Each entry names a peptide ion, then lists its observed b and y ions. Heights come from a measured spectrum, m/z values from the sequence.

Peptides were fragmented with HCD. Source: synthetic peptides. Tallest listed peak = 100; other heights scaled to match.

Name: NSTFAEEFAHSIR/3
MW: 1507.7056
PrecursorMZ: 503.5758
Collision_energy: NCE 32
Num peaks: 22
175.119 37 y1
202.082 40 b2
256.651 22 y4 2+
288.203 10 y2
292.169 13 y5 2+
303.130 3 b3
365.703 17 y6 2+
375.235 53 y3
430.225 24 y7 2+
450.198 4 b4
494.746 41 y8 2+
512.294 65 y4
530.265 100 y9 2+
583.331 66 y5
603.799 53 y10 2+
654.323 19 y11 2+
697.839 4 y12 2+
730.399 65 y6
859.442 40 y7
988.485 35 y8
1059.522 34 y9
1206.590 3 y10

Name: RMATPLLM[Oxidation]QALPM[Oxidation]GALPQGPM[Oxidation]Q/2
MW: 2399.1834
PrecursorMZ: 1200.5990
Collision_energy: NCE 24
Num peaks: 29
147.076 3 y1
359.186 1 b3
391.165 12 y3
448.186 19 y4
460.234 4 b4
576.245 1 y5
670.365 2 b12 2+
670.370 2 b6
673.297 100 y6
783.455 2 b7
786.381 11 y7
857.419 1 y8
864.454 1 b16 2+
914.440 4 y9
930.490 4 b8
1005.520 2 b19 2+
1058.549 5 b9
1127.564 9 b21 2+
1129.586 6 b10
1158.528 50 y11
1242.670 56 b11
1271.612 5 y12
1342.649 2 y13
1470.708 2 y14
1486.758 3 b13
1614.816 7 b15
1617.743 2 y15
1727.901 53 b16
1953.012 7 b18

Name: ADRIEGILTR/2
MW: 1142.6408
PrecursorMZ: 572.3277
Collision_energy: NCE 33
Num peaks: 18
175.119 82 y1
187.071 6 b2
276.167 4 y2
343.172 12 b3
378.206 1 b7 2+
389.251 5 y3
456.257 2 b4
479.296 100 y8 2+
485.272 2 b9 2+
502.335 2 y4
536.809 2 y9 2+
559.356 28 y5
585.299 11 b5
688.399 20 y6
755.405 16 b7
801.483 20 y7
868.489 14 b8
969.536 9 b9

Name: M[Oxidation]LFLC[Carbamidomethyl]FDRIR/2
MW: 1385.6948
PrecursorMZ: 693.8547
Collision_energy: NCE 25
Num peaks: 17
175.119 37 y1
261.127 17 b2
288.203 5 y2
408.195 25 b3
444.304 100 y3
490.261 4 y7 2+
521.279 9 b4
559.331 3 y4
563.795 13 y8 2+
681.310 7 b5
706.399 3 y5
866.430 4 y6
943.405 37 b7
979.514 6 y7
1099.506 4 b8
1126.583 5 y8
1212.590 19 b9